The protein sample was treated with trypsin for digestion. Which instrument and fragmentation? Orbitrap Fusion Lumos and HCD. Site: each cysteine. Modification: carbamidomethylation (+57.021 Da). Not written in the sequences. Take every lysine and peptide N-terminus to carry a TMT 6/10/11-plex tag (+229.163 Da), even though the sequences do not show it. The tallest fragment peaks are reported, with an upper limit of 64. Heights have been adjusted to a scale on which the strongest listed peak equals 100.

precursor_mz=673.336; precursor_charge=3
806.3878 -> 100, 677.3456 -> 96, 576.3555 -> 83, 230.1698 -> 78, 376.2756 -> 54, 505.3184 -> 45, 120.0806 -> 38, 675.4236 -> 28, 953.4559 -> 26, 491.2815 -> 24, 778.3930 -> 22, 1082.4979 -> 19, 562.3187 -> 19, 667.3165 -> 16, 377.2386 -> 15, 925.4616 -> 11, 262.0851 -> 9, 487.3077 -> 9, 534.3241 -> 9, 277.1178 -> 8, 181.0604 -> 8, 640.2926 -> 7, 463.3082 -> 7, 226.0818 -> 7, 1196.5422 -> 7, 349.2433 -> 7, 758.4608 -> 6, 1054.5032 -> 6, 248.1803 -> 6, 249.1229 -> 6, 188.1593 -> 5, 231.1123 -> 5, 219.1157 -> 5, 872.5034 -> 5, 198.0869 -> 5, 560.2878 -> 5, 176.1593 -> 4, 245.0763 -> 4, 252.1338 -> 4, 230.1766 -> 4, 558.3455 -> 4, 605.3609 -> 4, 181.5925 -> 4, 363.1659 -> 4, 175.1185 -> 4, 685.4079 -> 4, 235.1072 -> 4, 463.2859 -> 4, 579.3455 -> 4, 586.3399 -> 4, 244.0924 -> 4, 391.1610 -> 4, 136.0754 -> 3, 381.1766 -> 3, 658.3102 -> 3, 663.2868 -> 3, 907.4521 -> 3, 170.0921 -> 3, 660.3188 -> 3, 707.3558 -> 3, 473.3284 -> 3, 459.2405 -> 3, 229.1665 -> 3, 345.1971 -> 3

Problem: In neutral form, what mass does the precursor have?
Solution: With 1.00728 as the proton mass, (m/z − 1.00728) × 3 = 2016.986 Da.

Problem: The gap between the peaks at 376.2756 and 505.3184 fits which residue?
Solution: A difference of 129.0428 is observed; it matches glutamate (E), residue mass 129.0426.

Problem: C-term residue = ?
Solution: Lysine (K).

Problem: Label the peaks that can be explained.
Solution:
376.2756 → y1 +K
505.3184 → y2 +E
576.3555 → y3 +A
675.4236 → y4 +V
377.2386 → b1 +F
491.2815 → b2 +N
562.3187 → b3 +A
677.3456 → b4 +D
806.3878 → b5 +E
953.4559 → b6 +F
1082.4979 → b7 +E
1196.5422 → b8 +N
487.3077 → y2-H2O
558.3455 → y3-H2O
758.4608 → y5-CH4SO
872.5034 → y6-CH4SO
660.3188 → b4-NH3
349.2433 → a1
463.2859 → a2
534.3241 → a3
778.3930 → a5
925.4616 → a6
1054.5032 → a7
226.0818 → int(EN-H2O)
244.0924 → int(EN)
245.0763 → int(DE)
249.1229 → int(EF-CO)
262.0851 → int(NM[Oxidation])
277.1178 → int(EF)
391.1610 → int(FEN)
120.0806 → Imm-F
230.1698 → whole tag

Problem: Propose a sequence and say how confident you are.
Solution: FNADEFENM[Oxidation]VAEK
Chance of being right: 0.99

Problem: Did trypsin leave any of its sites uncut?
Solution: None were missed.

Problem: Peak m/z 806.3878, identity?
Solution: The peak at m/z 806.3878 belongs to b5, i.e. the first 5 residues (FNADE), charge 1+.